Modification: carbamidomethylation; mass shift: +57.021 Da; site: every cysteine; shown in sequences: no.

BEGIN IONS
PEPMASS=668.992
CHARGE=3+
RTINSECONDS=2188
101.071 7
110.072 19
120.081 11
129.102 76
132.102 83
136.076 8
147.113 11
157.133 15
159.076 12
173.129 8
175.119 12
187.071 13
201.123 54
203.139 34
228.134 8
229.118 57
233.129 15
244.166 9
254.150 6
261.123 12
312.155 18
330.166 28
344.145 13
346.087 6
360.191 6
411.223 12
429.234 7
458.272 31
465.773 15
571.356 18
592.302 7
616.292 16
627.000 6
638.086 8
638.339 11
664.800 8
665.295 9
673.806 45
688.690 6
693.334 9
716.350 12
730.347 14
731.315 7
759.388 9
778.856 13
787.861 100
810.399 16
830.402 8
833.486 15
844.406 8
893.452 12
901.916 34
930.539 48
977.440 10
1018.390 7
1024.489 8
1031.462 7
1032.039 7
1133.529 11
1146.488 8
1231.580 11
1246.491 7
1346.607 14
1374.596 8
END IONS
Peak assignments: 132.102 is y1; 203.139 is y2; 229.118 is b2; 330.166 is b3; 429.234 is b4; 759.388 is b7; 1231.580 is b11; 616.292 is b11^2+; 1346.607 is b12; 673.806 is b12^2+; 730.347 is b13^2+; 787.861 is b14^2+; 844.406 is b15^2+; 901.916 is b16^2+; 312.155 is b3-H2O; 411.223 is b4-H2O; 664.800 is b12-H2O^2+; 665.295 is b12-NH3^2+; 778.856 is b14-H2O^2+; 201.123 is a2; 159.076 is int. DA-CO; 187.071 is int. DA; 344.145 is int. DDI; 346.087 is int. DDD
Assignment: VETVKSDNKDDDIDIDAI 99%
Formula: C83H137N21O36
Calculated monoisotopic mass: 2003.9535 Da
Matched intensity: 54%
Bonds covered: 11 of 17
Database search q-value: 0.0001
From protein: Eukaryotic translation initiation factor 5 (EIF5, P55010)
Neutral mass: 2003.954 Da

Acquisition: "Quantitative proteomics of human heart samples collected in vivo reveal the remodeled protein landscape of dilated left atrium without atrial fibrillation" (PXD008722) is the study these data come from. This one is from Homo sapiens. Experimental condition: material: right atrium biopsy; clinical group: mitral valve regurgitation; fraction: 5. The sample was digested using trypsin. Peptides were fragmented with HCD and the spectra were recorded on Q Exactive.